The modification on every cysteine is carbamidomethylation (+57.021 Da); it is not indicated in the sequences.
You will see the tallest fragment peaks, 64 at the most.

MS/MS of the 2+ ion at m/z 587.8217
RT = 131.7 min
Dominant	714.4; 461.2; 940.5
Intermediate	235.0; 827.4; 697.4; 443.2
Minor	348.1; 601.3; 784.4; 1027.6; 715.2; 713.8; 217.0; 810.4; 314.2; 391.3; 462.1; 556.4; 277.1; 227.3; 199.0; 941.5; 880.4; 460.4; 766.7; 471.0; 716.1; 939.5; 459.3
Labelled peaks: 235.0: y2 +SE, 348.1: y3 +L, 461.2: y4 +L, 784.4: y7 +PLI, 277.1: b2 +FE, 601.3: b5 +NPL, 714.4: b6 +I, 827.4: b7 +L, 940.5: b8 +L, 217.0: y2-H2O, 443.2: y4-H2O, 697.4: b6-NH3, 810.4: b7-NH3, 462.1: y4 M+1, 715.2: b6 M+1, 941.5: b8 M+1
Call: FENPLILLSE, probability 99%
Theoretical neutral mass: 1173.6281 Da
Matched intensity: 93%
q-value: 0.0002
Species: Schizosaccharomyces pombe
Neutral mass: 1173.629 Da

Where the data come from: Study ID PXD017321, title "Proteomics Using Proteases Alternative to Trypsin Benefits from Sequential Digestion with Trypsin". Source species: Schizosaccharomyces pombe OY26. Sample details: strain: oy26; material: whole cell lysate; extract: in-gel digest with GluC. Digestion was done with Glu-C. The peptide ions were fragmented by CID; the mass spectrometer was LTQ Orbitrap Elite. Fragment masses are of low resolution, good to about 0.5 m/z.